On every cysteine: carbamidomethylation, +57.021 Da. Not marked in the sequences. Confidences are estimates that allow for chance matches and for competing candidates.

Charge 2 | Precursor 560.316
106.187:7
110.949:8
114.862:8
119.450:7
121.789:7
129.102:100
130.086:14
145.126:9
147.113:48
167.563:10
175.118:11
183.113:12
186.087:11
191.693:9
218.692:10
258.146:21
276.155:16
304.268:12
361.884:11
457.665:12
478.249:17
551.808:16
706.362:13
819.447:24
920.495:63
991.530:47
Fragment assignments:
y1+ +K: 147.11
y2+ +E: 276.16
y4+ +TT: 478.25
y6+ +EV: 706.36
y7+ +I: 819.45
y8+ +T: 920.50
y9+ +A: 991.53
y1-H2O+: 129.10
y1-NH3+: 130.09
y2-H2O+: 258.15
b2-NH3+: 183.11
parent-NH3++: 551.81
First choice: KATIEVTTEK
Confidence: very high
PTMs: none
Share of listed intensity explained: 75%
Cleavages seen: 7 of 9
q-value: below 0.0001
Protein match: Hypothetical lipoprotein (Fjoh_2510, A5FGY9)
Protein positions: 287-296

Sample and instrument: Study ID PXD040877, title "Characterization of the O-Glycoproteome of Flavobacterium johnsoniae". The sample originates from Flavobacterium johnsoniae UW101. The sample: strain: UW101; extract: SDS-PAGE gel bands, trypsin digest. Digested with trypsin. What were the spectra measured on? Orbitrap Fusion Lumos.